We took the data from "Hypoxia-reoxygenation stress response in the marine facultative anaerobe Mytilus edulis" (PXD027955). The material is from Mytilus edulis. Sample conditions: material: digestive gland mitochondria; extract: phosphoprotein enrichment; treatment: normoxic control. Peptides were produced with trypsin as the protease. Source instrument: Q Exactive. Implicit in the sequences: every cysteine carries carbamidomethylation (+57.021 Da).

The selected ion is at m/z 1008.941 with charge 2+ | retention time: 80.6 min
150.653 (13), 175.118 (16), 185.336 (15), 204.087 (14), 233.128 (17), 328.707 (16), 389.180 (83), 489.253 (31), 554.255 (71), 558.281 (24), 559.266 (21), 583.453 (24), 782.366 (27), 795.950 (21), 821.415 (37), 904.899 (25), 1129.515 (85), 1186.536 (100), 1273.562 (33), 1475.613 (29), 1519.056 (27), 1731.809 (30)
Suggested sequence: LEPSDDSSGPSYIDYSER, strong
Modified residues: none; Chemical formula: C85H125N21O36; Explained intensity: 48%; Backbone bonds with an ion: 7 of 17; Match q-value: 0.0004; Neutral mass: 2015.867 Da; Order taken from the database: L1-D5, D6-S7, P10-Y12, I13-D14, Y15-E17
Peak identities: 175.118 -> y1 +R; 554.255 -> y4 +YSE; 782.366 -> y6 +ID; 1129.515 -> y9 +PSY; 1186.536 -> y10 +G; 1273.562 -> y11 +S; 1475.613 -> y13 +DS